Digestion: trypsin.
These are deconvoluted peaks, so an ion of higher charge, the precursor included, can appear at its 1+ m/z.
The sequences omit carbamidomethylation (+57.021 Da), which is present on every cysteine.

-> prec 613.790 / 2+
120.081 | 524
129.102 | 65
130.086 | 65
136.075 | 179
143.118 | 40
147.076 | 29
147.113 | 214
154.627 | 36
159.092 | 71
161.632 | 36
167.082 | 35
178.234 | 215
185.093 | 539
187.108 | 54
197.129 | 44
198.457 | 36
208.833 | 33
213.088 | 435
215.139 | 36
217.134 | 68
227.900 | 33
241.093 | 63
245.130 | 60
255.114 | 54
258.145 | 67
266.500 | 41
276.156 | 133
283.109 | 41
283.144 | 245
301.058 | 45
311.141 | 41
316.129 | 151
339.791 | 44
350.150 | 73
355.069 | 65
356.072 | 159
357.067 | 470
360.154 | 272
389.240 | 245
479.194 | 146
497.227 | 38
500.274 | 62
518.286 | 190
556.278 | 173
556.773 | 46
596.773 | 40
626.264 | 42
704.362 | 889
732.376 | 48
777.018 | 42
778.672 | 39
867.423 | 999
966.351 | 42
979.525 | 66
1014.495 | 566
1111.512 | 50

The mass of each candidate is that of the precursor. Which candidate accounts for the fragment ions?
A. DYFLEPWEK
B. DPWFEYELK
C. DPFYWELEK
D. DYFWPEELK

Option C: DPFYWELEK. Matched b and y ions by option: 3 for A, 5 for B, 10 for C and 4 for D.

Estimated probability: 99%
Identified fragments:
Imm-F 120.081
y1-H2O 129.102
y1-NH3 130.086
Imm-Y 136.075
y1 147.113
Imm-W 159.092
a2 185.093
b2 213.088
int. PF-CO 217.134
int. PF 245.130
y2-H2O 258.145
y2 276.156
int. FY-CO 283.144
int. FY 311.141
int. WE 316.129
int. YW 350.150
b3 360.154
y3 389.240
int. YWE 479.194
y4-H2O 500.274
y4 518.286
y8²⁺ 556.278
int. FYWE 626.264
y5 704.362
y6 867.423
y7 1014.495